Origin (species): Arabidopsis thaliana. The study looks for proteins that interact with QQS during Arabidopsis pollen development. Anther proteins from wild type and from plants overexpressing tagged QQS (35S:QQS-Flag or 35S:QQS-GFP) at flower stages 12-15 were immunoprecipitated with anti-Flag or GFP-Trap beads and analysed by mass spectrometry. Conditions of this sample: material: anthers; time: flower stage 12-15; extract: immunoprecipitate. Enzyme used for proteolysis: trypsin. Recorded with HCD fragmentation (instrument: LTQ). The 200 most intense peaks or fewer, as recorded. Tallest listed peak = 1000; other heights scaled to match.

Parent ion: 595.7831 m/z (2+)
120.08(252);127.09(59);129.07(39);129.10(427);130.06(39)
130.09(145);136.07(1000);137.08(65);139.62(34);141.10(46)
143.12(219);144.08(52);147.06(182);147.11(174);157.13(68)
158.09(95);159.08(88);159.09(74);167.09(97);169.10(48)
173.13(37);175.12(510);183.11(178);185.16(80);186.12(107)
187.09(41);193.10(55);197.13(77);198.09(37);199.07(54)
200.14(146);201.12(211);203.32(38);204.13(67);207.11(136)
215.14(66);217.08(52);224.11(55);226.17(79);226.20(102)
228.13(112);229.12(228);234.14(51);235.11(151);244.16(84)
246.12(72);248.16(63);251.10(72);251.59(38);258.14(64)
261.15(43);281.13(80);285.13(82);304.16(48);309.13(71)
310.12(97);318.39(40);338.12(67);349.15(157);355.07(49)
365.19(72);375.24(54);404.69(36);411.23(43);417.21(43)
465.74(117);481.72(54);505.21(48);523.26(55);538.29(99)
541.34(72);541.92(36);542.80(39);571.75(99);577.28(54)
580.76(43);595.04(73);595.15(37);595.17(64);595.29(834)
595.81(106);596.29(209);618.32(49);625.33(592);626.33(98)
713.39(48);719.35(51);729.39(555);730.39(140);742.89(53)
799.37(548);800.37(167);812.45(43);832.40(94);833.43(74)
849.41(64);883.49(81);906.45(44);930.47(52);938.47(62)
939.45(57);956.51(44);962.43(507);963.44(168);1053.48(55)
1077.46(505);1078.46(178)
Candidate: IDYC[Propionamide]SYTVR
ID confidence: 90%
Calculated monoisotopic mass: 1189.5438 Da
Error: +6.6 ppm
Cleavages seen: 7 of 8
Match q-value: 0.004
Protein's organism: Arabidopsis thaliana
Order taken from the database: T7-V8
Fragment ions: y1 +R (175.12), y3 +TV (375.24), y4 +Y (538.29), y5 +S (625.33), y6 +C[Propionamide] (799.37), y7 +Y (962.43), y7 2+ (481.72), y8 +D (1077.46), b2 +ID (229.12), y1-NH3 (158.09), y5-H2O 2+ (304.16), a2 (201.12), Y immonium (136.07), Y immonium M+1 (137.08), y5 M+1 (626.33), y6 M+1 (800.37), y7 M+1 (963.44), y8 M+1 (1078.46)